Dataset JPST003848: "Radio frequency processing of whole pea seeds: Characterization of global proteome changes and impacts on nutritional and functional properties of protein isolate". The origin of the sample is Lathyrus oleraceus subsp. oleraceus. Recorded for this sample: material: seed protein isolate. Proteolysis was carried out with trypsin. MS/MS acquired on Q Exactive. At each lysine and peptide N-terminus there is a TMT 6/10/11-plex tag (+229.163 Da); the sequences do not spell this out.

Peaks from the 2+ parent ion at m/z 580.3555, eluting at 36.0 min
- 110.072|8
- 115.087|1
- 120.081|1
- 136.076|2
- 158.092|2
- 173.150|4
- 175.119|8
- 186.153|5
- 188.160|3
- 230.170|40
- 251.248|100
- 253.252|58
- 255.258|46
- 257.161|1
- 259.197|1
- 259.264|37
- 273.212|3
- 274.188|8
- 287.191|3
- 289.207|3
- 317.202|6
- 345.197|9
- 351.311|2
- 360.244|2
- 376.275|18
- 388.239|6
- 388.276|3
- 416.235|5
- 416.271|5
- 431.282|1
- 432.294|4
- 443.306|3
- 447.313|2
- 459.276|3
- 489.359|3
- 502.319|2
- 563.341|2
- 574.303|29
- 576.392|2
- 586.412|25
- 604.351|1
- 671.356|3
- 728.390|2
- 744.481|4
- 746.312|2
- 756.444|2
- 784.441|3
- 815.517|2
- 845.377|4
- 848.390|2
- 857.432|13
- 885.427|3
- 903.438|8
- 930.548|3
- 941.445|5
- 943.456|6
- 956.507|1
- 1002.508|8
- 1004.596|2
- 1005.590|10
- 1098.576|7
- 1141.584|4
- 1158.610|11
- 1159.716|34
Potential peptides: {"DAPASLK": "90%"}
Modified residues: only the fixed ones | Formula: C46[13C]8H92N10[15N]2O15 | Precursor mass error: -4.3 ppm | Intensity explained: 17% | Bonds covered: 5 of 6 | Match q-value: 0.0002 | Source protein: Dolichyl-diphosphooligosaccharide--protein glycosyltransferase subunit 1 (KIW84_050278, A0A9D4WIR9) | Protein positions: 127-133 | Observed mass: 1158.696 Da | Order not fixed by the main ion series: P3-A4
Annotation:
- whole tag, 230.17
- y1, 376.28
- b1, 345.20
- a1, 317.20
- a2, 388.24
- b2, 416.24
- y5, 744.48
- y2, 489.36
- b5, 671.36
- b6, 784.44
- y6, 815.52
- a6, 756.44
- y3, 576.39